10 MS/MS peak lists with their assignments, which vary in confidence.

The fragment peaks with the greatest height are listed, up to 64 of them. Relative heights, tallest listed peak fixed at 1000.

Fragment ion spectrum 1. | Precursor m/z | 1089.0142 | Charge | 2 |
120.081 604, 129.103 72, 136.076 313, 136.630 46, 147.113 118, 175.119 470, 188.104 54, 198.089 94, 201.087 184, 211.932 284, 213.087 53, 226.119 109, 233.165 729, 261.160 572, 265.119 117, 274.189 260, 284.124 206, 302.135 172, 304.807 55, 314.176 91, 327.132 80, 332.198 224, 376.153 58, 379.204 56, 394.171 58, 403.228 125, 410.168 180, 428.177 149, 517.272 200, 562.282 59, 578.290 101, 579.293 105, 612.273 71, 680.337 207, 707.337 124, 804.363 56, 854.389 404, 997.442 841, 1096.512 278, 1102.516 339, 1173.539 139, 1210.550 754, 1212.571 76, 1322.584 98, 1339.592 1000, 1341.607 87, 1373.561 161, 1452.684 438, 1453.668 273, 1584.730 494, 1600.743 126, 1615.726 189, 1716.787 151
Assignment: FIAETYLENVE[+14.0157]C[+71.0371]YNEVR
Conf.: uncertain, 40%
Next best: something else, uncertain, 60%
Fragment assignments:
175.119  y1
274.189  y2
403.228  y3
517.272  y4
680.337  y5
854.389  y6
997.442  y7
1096.512  y8
1210.550  y9
1339.592  y10
1452.684  y11
1615.726  y12
1716.787  y13
261.160  b2
332.198  b3
562.282  b5
1322.584  y10-17
707.337  b6-18
233.165  a2
201.087  int AE
265.119  int TY
284.124  int AET-18
302.135  int AET
120.081  F immonium
136.076  Y immonium

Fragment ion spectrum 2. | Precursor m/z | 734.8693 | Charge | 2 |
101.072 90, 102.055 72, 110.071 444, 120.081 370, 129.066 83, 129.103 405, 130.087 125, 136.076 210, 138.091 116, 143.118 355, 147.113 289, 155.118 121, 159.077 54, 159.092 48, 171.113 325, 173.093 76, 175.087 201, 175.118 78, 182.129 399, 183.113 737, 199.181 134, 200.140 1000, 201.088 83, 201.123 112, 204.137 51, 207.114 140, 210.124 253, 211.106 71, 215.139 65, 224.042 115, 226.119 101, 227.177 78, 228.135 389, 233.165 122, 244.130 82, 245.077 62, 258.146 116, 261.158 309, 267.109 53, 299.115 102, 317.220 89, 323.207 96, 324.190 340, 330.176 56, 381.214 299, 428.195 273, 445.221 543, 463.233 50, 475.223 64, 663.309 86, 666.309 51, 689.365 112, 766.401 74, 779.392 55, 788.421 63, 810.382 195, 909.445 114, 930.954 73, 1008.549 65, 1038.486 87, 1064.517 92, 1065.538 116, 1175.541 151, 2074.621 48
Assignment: not identified

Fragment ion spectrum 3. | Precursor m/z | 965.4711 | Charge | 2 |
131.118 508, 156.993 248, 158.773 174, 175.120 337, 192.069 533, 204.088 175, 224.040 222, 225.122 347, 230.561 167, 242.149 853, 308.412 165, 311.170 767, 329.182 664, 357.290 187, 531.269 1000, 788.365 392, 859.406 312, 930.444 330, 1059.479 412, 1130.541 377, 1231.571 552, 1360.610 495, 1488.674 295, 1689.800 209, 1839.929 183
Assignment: LQSLQETAEAANE(+14.02)PMQR
Conf.: probable, 90%
Chemical formula: C79H132N24O30S; Precursor mass error: +0.8 ppm; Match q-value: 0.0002
Fragment assignments:
175.120  y1
531.269  y4
788.365  y6
859.406  y7
930.444  y8
1059.479  y9
1231.571  y11
1360.610  y12
1488.674  y13
242.149  b2
329.182  b3
225.122  b2-17
311.170  b3-18

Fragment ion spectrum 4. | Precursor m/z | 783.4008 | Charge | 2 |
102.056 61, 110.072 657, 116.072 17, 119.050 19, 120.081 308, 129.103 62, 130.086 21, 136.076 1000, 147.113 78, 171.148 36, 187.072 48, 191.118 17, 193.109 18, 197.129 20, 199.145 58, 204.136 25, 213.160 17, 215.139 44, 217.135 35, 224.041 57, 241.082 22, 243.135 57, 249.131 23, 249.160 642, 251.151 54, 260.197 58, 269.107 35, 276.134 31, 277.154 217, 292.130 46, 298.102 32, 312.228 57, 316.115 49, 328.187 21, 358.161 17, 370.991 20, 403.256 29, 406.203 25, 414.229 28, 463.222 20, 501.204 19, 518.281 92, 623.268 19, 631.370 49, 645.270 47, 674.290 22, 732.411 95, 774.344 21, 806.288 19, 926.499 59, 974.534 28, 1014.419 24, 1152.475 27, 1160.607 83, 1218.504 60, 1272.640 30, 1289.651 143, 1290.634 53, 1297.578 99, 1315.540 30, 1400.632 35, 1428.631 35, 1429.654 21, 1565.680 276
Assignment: YLEGEEITIDE(+14.02)LK
Conf.: probable, 90%
Chemical formula: C70H112N14O26; Precursor mass error: -0.1 ppm; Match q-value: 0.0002
Fragment assignments:
147.113  y1
260.197  y2
403.256  y3
518.281  y4
631.370  y5
732.411  y6
974.534  y8
1160.607  y10
1289.651  y11
277.154  b2
406.203  b3
463.222  b4
129.103  y1-18
130.086  y1-17
1272.640  y11-17
249.160  a2
187.072  int EG
197.129  int IT-18
215.139  int IT
243.135  int LE
298.102  int EGE-18
316.115  int EGE
102.056  E immonium
136.076  Y immonium

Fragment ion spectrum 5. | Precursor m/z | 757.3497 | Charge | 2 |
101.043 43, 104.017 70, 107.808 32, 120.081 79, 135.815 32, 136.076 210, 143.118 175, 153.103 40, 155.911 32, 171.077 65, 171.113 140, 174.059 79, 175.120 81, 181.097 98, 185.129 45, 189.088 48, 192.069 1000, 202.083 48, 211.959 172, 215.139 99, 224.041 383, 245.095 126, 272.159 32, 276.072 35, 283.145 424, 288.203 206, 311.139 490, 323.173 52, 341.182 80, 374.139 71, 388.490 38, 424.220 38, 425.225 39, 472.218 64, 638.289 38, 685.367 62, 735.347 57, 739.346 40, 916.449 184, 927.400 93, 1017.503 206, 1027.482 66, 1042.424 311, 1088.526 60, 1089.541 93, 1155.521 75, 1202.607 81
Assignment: AVTSIDGMTSDW(+3.99)AR
Conf.: probable, 85%
Next best: something else, outside chance, 15%
Chemical formula: C62H100N18O24S; Precursor mass error: -2.0 ppm; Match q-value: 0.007
Fragment assignments:
175.120  y1
638.289  y5
739.346  y6
927.400  y8
1042.424  y9
1155.521  y10
171.113  b2
272.159  b3
153.103  b2-18
341.182  b4-18
143.118  a2

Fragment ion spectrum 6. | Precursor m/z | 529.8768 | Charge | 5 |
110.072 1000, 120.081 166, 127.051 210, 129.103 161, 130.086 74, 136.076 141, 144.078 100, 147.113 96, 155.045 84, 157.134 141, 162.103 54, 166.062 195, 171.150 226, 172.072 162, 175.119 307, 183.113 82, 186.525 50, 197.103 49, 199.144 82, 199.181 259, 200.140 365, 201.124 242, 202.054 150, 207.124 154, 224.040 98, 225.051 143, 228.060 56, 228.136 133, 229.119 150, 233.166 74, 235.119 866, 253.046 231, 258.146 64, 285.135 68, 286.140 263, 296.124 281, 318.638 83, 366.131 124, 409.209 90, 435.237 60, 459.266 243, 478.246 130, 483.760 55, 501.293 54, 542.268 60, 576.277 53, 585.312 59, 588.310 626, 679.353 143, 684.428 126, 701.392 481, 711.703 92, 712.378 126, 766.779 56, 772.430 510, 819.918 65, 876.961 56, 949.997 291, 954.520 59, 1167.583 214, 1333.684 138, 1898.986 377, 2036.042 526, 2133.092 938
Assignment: NGDLLPHFITVRN(+0.98)GNSHAIENVAR
Conf.: favoured, 80%
Next best: something else, outside chance, 20%
Fragment assignments:
175.119  y1
459.266  y4
588.310  y5
701.392  y6
772.430  y7
1167.583  y11
819.918  y15(2+)
1898.986  y17
949.997  y17(2+)
2036.042  y18
679.353  y18(3+)
2133.092  y19
711.703  y19(3+)
172.072  b2
155.045  b2-17
144.078  a2
183.113  int TV-18
201.124  int TV
207.124  int PH-28
229.119  int DL
235.119  int PH
285.135  int HF
286.140  int GDL
110.072  H immonium
120.081  F immonium

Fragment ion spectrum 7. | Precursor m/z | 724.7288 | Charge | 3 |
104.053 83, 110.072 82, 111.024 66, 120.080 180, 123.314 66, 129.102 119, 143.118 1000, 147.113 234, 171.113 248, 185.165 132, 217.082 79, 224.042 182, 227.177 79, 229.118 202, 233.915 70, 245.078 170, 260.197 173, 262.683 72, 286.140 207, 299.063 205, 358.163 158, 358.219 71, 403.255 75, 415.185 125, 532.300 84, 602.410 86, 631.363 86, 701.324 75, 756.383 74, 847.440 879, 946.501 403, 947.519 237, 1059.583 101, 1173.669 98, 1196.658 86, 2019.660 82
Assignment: GIDELVEMILLVSEVEE(+14.02)LK
Conf.: probable, 85%
Next best: something else, outside chance, 15%
Chemical formula: C97H166N20O33S; Precursor mass error: -0.1 ppm; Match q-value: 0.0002
Fragment assignments:
147.113  y1
260.197  y2
403.255  y3
532.300  y4
631.363  y5
847.440  y7
946.501  y8
1059.583  y9
171.113  b2
286.140  b3
415.185  b4
756.383  b7
129.102  y1-18
143.118  a2
217.082  int SE
227.177  int IL
229.118  int ID
245.078  int DE
358.163  int IDE
358.219  int MIL
104.053  M immonium

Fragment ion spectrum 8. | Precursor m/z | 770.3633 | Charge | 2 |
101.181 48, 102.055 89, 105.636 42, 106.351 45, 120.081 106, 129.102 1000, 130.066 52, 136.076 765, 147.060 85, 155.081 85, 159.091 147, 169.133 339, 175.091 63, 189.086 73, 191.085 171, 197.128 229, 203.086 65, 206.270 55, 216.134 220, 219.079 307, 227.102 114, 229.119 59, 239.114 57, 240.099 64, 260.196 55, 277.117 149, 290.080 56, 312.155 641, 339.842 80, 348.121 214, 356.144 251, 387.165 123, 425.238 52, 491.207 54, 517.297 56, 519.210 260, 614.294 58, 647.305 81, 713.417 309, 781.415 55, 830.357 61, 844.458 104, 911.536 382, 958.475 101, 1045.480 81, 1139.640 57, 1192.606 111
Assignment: M(+15.99)AEAYNMPVE(+14.02)NIK
Conf.: probable, 85%
Next best: something else, outside chance, 15%
Chemical formula: C66H106N16O22S2; Precursor mass error: +0.7 ppm; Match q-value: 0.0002
Fragment assignments:
260.196  y2
517.297  y4
713.417  y6
844.458  y7
1192.606  y10
219.079  b2
348.121  b3
129.102  y1-18
155.081  b2-64
191.085  a2
102.055  E immonium
136.076  Y immonium

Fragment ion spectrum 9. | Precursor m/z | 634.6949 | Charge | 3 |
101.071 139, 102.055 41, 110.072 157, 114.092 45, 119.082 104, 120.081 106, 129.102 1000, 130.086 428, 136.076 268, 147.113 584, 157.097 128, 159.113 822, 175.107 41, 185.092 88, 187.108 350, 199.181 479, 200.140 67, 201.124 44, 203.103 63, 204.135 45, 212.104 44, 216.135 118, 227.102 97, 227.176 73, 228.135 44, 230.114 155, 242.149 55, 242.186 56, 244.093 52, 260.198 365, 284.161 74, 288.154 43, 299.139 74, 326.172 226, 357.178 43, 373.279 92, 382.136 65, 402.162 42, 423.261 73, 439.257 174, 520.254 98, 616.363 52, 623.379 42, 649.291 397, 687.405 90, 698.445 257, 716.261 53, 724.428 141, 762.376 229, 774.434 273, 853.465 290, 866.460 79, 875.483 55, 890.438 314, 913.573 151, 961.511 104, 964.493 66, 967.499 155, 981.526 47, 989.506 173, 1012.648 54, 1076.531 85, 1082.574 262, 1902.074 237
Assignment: RE(+14.02)GYELQVSKPEVIIK
Conf.: uncertain, 50%
Next best: R(+14.02)EGYELQVSKPEVIIK, outside chance, 35%; something else, outside chance, 15%
Fragment assignments (first sequence):
147.113  y1
260.198  y2
373.279  y3
698.445  y6
913.573  y8
1012.648  y9
520.254  b4
649.291  b5
762.376  b6
890.438  b7
989.506  b8
1076.531  b9
129.102  y1-18
130.086  y1-17
242.186  y2-18
961.511  a8
1902.074  prec
326.172  int PEV
439.257  int PEVI
101.071  Q immonium
102.055  E immonium
136.076  Y immonium

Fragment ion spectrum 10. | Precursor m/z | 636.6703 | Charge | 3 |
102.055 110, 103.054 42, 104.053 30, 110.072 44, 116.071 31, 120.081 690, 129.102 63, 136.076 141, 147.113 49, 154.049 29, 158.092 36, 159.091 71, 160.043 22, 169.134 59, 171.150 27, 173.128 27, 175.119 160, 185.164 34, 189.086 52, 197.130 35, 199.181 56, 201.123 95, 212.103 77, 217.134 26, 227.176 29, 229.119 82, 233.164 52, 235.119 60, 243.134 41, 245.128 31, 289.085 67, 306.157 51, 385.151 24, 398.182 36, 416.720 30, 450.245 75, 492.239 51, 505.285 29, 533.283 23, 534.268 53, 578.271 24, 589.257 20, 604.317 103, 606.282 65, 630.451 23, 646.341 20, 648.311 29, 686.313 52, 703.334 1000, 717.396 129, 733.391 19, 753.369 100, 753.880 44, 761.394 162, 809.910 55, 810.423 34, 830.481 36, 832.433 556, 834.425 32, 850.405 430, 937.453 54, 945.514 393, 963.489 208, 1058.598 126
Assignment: DIPHAGGLAILFPNWMR
Conf.: secure, 99%
Chemical formula: C89H134N24O21S; Precursor mass error: +0.8 ppm; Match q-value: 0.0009; Specificity: one end was not made by the enzyme
Fragment assignments:
175.119  y1
306.157  y2
492.239  y3
606.282  y4
703.334  y5
850.405  y6
963.489  y7
229.119  b2
534.268  b5
648.311  b7
761.394  b8
832.433  b9
416.720  b9(2+)
945.514  b10
1058.598  b11
158.092  y1-17
589.257  y4-17
686.313  y5-17
201.123  a2
199.181  int IL-28
212.103  int PN
217.134  int FP-28
227.176  int IL
235.119  int PH
245.128  int FP
398.182  int PNW
533.283  int PHAGGL
104.053  M immonium
110.072  H immonium
120.081  F immonium
159.091  W immonium

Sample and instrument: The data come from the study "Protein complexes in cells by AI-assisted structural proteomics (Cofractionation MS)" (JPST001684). Species of origin: Bacillus subtilis subsp. subtilis str. 168. The protease here was trypsin. The spectra were recorded on Q Exactive.